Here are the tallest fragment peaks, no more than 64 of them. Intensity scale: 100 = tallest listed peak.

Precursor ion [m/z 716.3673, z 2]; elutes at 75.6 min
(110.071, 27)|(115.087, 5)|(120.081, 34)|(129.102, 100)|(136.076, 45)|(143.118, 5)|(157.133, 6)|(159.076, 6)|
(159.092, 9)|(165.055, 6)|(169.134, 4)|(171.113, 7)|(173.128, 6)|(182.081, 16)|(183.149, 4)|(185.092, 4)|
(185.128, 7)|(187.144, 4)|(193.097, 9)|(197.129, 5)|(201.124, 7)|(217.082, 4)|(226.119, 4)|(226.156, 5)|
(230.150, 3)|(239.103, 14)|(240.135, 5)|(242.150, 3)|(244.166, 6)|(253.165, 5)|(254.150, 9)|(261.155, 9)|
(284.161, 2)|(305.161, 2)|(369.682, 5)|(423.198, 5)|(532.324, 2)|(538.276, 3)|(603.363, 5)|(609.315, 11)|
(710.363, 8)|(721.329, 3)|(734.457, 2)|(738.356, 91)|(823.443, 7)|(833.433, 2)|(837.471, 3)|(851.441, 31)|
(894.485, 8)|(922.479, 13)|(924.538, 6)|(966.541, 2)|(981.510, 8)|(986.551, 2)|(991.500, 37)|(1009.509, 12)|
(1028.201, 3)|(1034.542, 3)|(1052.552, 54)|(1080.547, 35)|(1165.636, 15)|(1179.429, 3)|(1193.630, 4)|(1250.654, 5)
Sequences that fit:
* RFYAAEIASALGY - very strong, 99%
Elemental formula: C67H98N16O19
Error: +0.4 ppm
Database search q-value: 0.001
Stretches of unproven order: R1-A4
Ion assignments: y1+ at 182.081, y2+ at 239.103, b4+ at 538.276, b5+ at 609.315, b6+ at 738.356, b6++ at 369.682, b7+ at 851.441, b8+ at 922.479, b9+ at 1009.509, b10+ at 1080.547, b11+ at 1193.630, b12+ at 1250.654, b6-NH3+ at 721.329, b7-H2O+ at 833.433, b9-H2O+ at 991.500, a6+ at 710.363, a7+ at 823.443, a8+ at 894.485, a9+ at 981.510, a10+ at 1052.552, a11+ at 1165.636, internal LG-CO at 143.118, internal IA-CO at 157.133, internal AS at 159.076, internal LG at 171.113, internal IA at 185.128, internal ALG at 242.150, immonium F at 120.081, immonium Y at 136.076

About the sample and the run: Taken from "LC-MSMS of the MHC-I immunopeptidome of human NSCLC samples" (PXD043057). The material is from Homo sapiens. Sample conditions: material: lung tumor tissue; clinical group: non-small cell lung carcinoma; extract: MHC class I immunoprecipitation (W6/32), eluted peptides. The analysis was done without digesting the sample with a protease. Spectrometer: orbitrap.